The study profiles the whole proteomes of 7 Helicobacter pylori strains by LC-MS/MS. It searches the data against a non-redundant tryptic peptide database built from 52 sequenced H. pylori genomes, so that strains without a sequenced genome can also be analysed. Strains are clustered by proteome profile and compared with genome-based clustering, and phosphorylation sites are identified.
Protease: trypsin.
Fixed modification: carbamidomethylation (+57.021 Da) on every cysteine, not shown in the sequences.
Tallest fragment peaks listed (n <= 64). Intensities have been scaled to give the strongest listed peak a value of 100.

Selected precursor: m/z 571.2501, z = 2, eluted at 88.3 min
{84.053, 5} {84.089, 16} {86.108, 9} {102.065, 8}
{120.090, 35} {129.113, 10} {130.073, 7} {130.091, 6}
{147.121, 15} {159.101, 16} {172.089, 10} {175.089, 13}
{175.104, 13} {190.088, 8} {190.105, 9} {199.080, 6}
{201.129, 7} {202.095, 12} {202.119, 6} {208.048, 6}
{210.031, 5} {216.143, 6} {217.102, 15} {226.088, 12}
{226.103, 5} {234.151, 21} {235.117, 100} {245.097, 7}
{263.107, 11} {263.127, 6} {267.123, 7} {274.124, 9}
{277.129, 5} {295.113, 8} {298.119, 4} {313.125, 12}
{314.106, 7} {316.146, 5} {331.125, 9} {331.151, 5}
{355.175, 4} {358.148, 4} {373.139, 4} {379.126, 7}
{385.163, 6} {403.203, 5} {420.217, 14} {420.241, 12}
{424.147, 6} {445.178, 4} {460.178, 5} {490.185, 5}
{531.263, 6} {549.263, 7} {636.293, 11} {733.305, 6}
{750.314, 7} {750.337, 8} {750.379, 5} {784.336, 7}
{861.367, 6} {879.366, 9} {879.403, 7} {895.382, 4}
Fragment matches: 420.217 y3, 549.263 y4, 636.293 y5, 733.305 y6-NH3, 750.337 y6, 861.367 y7-H2O, 879.366 y7
Call: DFENSEWSK - 90%
Modified residues: none | Monoisotopic mass: 1140.4724 Da | Bond coverage: 5 of 8 | Protein: Ribonucleoside-diphosphate reductase subunit alpha (nrdA, P55982) | Residues: 602-610 | Residues the ladder does not order: D1-F2, W7-K9